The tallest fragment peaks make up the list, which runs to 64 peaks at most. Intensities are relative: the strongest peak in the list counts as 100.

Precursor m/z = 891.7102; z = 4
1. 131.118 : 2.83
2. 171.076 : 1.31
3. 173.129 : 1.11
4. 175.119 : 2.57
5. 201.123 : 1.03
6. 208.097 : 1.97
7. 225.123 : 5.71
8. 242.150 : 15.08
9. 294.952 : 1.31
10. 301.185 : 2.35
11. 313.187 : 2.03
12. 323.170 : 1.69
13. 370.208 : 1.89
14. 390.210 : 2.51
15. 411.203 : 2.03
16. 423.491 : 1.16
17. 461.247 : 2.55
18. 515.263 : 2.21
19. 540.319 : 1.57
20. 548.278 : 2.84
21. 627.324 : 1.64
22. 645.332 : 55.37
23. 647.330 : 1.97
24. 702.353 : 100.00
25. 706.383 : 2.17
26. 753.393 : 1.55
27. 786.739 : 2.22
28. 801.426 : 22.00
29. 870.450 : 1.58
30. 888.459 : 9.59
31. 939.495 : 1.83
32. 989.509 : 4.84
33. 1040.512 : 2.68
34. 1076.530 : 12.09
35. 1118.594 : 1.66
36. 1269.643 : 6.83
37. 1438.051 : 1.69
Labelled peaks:
y1 +R	175.119
y3 +SQ	390.210
y4 +A	461.247
y5 +S	548.278
y6 +P	645.332
y6(2+)	323.170
y7 +G	702.353
y8 +V	801.426
y9 +S	888.459
y10 +T	989.509
y11 +S	1076.530
b2 +IQ	242.150
b3 +Q	370.208
b5 +GL	540.319
b17(2+)	939.495
y6-H2O	627.324
y9-H2O	870.450
b2-NH3	225.123
int(SI-CO)	173.129
int(SI)	201.123
Matches:
- IQQGLFDVHNEANGIKIGPQQSISTSVGPSASQR, 0.90
Formula: C152H247N47O52 | Explained intensity: 87% | Bonds covered: 14 of 33 | Taxon: Homo sapiens | Precursor neutral mass: 3562.812 Da

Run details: Derived from Homo sapiens. The proteins underwent trypsin digestion. The data were collected using HCD fragmentation.